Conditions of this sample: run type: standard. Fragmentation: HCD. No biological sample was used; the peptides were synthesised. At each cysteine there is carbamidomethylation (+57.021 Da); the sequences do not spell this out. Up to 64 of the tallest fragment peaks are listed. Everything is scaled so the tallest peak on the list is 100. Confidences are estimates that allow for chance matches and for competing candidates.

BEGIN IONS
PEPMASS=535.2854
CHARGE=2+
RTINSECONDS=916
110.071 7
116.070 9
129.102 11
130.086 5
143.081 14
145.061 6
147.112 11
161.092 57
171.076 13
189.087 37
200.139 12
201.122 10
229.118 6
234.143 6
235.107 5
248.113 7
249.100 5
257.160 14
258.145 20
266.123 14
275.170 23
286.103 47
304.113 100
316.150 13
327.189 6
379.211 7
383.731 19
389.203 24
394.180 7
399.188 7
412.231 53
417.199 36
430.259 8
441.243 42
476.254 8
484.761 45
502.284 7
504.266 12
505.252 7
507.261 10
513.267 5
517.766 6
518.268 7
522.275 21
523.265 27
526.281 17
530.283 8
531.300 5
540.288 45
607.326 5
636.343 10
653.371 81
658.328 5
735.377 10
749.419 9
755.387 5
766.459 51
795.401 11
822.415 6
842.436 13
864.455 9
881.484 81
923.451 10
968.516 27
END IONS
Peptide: TSDLIQHQK, confident
Modifications: none | Calculated monoisotopic mass: 1068.5564 Da | Precursor error: -0.1 ppm | Share of listed intensity explained: 86% | Neutral mass: 1068.556 Da
Identified fragments:
147.112  y1 +K
275.170  y2 +Q
412.231  y3 +H
540.288  y4 +Q
653.371  y5 +I
327.189  y5++
766.459  y6 +L
383.731  y6++
881.484  y7 +D
441.243  y7++
968.516  y8 +S
484.761  y8++
189.087  b2 +TS
304.113  b3 +D
417.199  b4 +L
530.283  b5 +I
795.401  b7 +QH
923.451  b8 +Q
129.102  y1-H2O
130.086  y1-NH3
257.160  y2-H2O
258.145  y2-NH3
522.275  y4-H2O
523.265  y4-NH3
636.343  y5-NH3
749.419  y6-NH3
864.455  y7-NH3
476.254  y8-NH3++
171.076  b2-H2O
286.103  b3-H2O
399.188  b4-H2O
389.203  b7-H2O++
161.092  a2
502.284  a5
526.281  prec-H2O++
201.122  internal-DL-CO
229.118  internal-DL
266.123  internal-QH
316.150  internal-SDL
379.211  internal-IQH
394.180  internal-QHQ
110.071  immonium H